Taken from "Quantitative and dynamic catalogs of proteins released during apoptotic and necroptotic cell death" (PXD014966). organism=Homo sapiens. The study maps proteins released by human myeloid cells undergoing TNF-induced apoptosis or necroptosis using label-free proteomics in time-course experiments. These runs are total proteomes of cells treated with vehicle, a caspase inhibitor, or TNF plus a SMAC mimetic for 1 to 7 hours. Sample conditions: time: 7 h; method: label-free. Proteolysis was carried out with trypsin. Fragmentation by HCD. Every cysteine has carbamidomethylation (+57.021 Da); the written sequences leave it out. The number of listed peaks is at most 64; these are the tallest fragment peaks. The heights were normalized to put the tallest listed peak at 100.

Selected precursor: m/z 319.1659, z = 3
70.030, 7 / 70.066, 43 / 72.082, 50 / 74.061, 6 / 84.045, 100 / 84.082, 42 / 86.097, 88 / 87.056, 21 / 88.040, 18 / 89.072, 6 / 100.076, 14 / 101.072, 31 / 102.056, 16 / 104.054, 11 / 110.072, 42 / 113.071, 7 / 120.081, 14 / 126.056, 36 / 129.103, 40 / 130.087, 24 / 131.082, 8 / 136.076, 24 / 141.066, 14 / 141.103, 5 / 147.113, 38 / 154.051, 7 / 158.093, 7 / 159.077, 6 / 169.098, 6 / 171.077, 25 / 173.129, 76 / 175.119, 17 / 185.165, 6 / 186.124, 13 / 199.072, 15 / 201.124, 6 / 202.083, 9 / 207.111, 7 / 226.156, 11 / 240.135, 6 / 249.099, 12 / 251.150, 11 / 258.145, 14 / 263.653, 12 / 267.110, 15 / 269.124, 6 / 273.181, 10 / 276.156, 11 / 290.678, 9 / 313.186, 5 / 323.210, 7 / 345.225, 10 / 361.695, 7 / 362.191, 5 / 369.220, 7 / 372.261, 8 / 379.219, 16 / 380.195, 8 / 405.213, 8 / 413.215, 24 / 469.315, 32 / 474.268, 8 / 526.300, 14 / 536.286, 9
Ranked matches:
  ESNVLHEK (0.99)
Mods: none; Precursor mass error: -1.2 ppm; Bond coverage: 5 of 7; Source protein: Golgi-resident adenosine 3',5'-bisphosphate 3'-phosphatase (BPNT2, Q9NX62); Organism: Homo sapiens; Precursor neutral mass: 954.476 Da; Order taken from the database: E1-N3
Peak assignments: 147.113 -> y1+, 74.061 -> y1++, 276.156 -> y2+, 413.215 -> y3+, 207.111 -> y3++, 526.300 -> y4+, 263.653 -> y4++, 313.186 -> y5++, 129.103 -> y1-H2O+, 130.087 -> y1-NH3+, 258.145 -> y2-H2O+, 361.695 -> y6-NH3++, 405.213 -> y7-NH3++, 199.072 -> b2-H2O+, 102.056 -> a1+, 380.195 -> LHE internal, 72.082 -> immonium V, 84.045 -> immonium E-H2O, 84.082 -> immonium K-NH3, 86.097 -> immonium L/I, 87.056 -> immonium N, 110.072 -> immonium H